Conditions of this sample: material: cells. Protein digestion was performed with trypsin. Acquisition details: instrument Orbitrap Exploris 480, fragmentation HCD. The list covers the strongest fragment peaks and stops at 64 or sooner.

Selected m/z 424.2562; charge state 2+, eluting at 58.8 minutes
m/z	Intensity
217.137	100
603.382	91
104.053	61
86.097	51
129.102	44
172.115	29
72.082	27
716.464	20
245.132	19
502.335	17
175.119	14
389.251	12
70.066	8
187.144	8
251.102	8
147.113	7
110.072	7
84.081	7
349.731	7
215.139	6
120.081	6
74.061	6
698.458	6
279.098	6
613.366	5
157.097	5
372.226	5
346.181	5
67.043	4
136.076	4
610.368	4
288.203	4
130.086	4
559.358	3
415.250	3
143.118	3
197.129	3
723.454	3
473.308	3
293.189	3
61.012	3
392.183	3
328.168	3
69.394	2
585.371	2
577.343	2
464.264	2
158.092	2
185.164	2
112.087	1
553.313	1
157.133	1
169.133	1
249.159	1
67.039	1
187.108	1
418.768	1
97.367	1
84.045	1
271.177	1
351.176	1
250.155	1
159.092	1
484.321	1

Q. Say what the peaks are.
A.
y1 +R: 175.12
y2 +L: 288.20
y3 +T: 389.25
y4 +L: 502.34
y5 +T: 603.38
y6 +L: 716.46
b2 +ML: 245.13
b3 +T: 346.18
y1-NH3: 158.09
y2-NH3: 271.18
y3-NH3: 372.23
y4-H2O: 484.32
y5-H2O: 585.37
y5-H2O²⁺: 293.19
y6-H2O: 698.46
y6-H2O²⁺: 349.73
b3-H2O: 328.17
a2: 217.14
p-H2O²⁺: 415.25
internal LT-CO: 187.14
internal LT-H2O: 197.13
internal LT: 215.14
immonium T: 74.06
immonium L/I: 86.10
immonium M: 104.05
immonium R-NH3: 112.09

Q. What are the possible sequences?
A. MLTLTLR
Reliability: 99%

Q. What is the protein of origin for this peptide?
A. Transcriptional regulator, HxlR family (Pden_4164, A1B9N4), residues 52 to 58.

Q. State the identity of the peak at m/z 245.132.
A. That peak, m/z 245.132, is b2: the first 2 residues (ML), charge 1+.

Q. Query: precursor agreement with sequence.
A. The theoretical value, m/z 424.2571, yields a relative error of -2.2 ppm.